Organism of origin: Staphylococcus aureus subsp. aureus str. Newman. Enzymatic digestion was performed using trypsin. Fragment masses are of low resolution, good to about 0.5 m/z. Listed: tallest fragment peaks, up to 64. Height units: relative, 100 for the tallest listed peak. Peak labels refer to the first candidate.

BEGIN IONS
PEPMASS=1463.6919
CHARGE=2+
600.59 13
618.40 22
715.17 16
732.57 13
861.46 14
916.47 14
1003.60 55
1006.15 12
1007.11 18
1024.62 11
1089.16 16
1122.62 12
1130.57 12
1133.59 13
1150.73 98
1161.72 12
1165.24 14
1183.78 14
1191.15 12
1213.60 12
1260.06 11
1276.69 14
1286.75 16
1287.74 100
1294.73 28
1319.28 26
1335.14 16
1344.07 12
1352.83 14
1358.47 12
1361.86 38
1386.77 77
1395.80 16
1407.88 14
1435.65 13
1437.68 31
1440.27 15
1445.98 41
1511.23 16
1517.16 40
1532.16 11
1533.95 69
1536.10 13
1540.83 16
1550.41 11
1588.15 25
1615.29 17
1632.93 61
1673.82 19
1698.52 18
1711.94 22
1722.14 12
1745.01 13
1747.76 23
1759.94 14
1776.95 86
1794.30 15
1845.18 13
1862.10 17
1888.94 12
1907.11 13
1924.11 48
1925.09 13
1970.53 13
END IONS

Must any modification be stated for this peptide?
Yes, the peptide bears a heavy SILAC label on K26.

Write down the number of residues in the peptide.
A total of 26 residues.

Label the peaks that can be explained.
mz,ion
1287.74,y11
1150.73,y10
1776.95,b16
1386.77,y12
1533.95,y13
1632.93,y14
1003.60,y9
1924.11,b17
1361.86,y24^2
1294.73,b12
618.40,y5
1862.10,y16
1540.83,b14
1089.16,y19^2 or b20-H2O^2
916.47,y8
1759.94,b16-NH3
1276.69,b12-H2O
861.46,b8-H2O
1133.59,y10-NH3
1925.09,b17 M+1
732.57,b7-H2O or y6
1006.15,b18^2
1161.72,b11-H2O
1024.62,y18^2

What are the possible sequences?
GFGFIEVEGENDVFVHFSAINQDGYK(+8) (secure)

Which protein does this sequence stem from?
Cold shock protein CspA (cspA, Q7A2R8), residues 14 to 39.

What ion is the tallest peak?
m/z 1287.74 corresponds to y11, i.e. the last 11 residues (HFSAINQDGYK), charge 1+.